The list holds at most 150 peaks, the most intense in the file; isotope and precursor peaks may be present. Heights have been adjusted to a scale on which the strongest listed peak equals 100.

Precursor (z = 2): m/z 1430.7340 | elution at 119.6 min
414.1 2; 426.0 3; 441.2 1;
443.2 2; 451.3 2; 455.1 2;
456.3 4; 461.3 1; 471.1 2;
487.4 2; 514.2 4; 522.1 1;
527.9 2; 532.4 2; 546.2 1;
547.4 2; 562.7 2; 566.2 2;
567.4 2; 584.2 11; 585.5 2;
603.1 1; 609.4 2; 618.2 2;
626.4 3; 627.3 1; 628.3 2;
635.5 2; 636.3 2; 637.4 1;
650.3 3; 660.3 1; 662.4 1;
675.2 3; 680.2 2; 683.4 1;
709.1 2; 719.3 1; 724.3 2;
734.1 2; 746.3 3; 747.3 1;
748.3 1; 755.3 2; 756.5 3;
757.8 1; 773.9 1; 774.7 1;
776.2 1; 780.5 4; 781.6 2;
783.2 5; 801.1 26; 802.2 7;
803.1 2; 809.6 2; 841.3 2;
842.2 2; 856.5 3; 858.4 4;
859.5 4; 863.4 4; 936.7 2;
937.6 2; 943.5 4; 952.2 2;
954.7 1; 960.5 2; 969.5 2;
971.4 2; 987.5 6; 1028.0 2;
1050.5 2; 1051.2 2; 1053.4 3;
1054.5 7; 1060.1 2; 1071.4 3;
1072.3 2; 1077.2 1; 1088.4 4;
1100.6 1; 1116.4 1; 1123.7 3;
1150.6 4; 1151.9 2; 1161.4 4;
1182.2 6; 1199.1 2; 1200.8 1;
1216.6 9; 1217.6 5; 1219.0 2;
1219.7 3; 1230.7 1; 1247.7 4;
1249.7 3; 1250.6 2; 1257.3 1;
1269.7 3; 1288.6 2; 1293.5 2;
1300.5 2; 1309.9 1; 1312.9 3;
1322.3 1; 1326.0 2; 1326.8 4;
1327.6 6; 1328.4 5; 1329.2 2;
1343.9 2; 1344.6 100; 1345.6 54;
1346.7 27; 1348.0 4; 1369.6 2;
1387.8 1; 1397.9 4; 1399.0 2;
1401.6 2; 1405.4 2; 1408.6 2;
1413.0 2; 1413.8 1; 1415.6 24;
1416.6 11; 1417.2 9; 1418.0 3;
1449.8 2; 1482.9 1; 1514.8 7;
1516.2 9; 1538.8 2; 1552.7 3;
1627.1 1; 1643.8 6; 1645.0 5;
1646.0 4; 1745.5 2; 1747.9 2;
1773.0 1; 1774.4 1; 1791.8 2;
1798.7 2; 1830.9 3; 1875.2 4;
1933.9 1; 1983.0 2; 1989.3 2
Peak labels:
584.2  y6+
780.5  y8+ +PV
1150.6  y11+ +TLR
1247.7  y12+ +P
1344.6  y13+ +P
1415.6  y14+ +A
1514.8  y15+ +V
1643.8  y16+ +E
801.1  b7+
858.4  b8+ +G
987.5  b9+ +E
1088.4  b10+ +T
566.2  y6-H2O+
1326.8  y13-H2O+
1327.6  y13-NH3+
783.2  b7-H2O+
841.3  b8-NH3+
1071.4  b10-NH3+
781.6  y8+ iso1
802.2  b7+ iso1
842.2  b8-NH3+ iso1
1072.3  b10-NH3+ iso1
1345.6  y13+ iso1
1416.6  y14+ iso1
Peptide matches:
* (-17.03)-QLAEDNFGETEEVAPPTLRPVPPVSGK 99%
Calculated mass: 2859.4291 Da; Matched intensity: 48%; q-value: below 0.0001; Organism: Escherichia coli; Measured neutral mass: 2859.453 Da; Stretches of unproven order: Q1-F7, T17-R19, P20-V21, P22-K27

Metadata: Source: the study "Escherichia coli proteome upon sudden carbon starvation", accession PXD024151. The sample was prepared from Escherichia coli. The sample: material: cells. Protease for the digest: trypsin. Mass spectrometer LTQ Orbitrap Elite, fragmentation CID. Fragments were measured at unit resolution, so match them within 0.5 m/z.